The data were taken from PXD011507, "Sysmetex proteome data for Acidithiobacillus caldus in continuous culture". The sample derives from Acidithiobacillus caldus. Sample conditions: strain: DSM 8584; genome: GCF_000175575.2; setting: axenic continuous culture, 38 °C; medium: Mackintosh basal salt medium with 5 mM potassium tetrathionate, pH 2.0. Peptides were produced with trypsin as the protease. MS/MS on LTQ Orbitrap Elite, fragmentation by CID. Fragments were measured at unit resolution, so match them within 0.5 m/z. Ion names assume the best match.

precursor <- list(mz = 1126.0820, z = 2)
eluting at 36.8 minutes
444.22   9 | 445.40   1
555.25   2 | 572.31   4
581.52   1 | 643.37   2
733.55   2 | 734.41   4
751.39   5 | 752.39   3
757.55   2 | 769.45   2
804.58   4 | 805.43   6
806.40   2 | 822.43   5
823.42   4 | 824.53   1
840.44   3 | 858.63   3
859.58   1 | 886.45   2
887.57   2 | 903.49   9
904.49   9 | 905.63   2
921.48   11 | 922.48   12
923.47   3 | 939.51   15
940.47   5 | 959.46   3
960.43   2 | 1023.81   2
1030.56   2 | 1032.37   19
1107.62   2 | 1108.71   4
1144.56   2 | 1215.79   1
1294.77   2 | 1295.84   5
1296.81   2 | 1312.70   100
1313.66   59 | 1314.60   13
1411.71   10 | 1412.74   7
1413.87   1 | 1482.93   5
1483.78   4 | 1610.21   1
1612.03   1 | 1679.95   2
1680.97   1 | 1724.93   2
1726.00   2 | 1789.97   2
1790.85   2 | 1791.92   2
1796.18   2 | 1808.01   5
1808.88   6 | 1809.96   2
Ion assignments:
444.22 → y4
445.40 → y4 M+1
555.25 → y6-NH3
572.31 → y6
643.37 → y7
751.39 → b8-H2O
757.55 → y8
822.43 → b9-H2O
858.63 → y9
859.58 → y9 M+1
921.48 → b10-H2O
922.48 → b10-NH3
923.47 → b10-NH3 M+1
939.51 → b10
940.47 → b10 M+1
959.46 → y10
960.43 → y10 M+1
1030.56 → y11
1032.37 → y22++
1107.62 → b12
1144.56 → y12
1312.70 → y14
1313.66 → y14 M+1
1411.71 → y15
1412.74 → y15 M+1
1790.85 → b20-NH3
1791.92 → b20-NH3 M+1
1808.01 → b20
1808.88 → b20 M+1
Match: STPVAANQAVPANATTNAGAPATR
Reliability: 99%
Modifications: none; Precursor error: +6.3 ppm; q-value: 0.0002; From protein: Pilus assembly protein FimV (BAE27_00580, A0A1E7YR21); Residues: 254-277; Species: Acidithiobacillus caldus; Residues the ladder does not order: S1-T2, P3-A9, P11-A12, G19-A20, P21-R24